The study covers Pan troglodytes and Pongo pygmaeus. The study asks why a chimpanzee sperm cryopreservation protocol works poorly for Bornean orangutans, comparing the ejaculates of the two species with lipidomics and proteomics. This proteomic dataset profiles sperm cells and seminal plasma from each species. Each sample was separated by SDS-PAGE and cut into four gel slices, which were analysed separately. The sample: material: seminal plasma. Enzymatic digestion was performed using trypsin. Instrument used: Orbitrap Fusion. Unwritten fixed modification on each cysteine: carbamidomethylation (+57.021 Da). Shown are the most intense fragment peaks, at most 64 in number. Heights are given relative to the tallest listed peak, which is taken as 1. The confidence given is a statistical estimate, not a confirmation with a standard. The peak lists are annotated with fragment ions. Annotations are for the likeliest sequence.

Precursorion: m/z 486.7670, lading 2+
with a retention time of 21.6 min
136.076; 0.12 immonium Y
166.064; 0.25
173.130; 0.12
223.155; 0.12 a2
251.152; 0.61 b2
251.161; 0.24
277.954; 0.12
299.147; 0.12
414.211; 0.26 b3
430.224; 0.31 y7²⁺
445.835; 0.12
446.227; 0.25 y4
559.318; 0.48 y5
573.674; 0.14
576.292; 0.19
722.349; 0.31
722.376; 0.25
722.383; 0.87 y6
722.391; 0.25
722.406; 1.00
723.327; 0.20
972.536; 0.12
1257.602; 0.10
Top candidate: LHYLSPSR, probability 99%
Modified residues: none; Calculated monoisotopic mass: 971.5189 Da; Residues the ladder does not order: S5-R8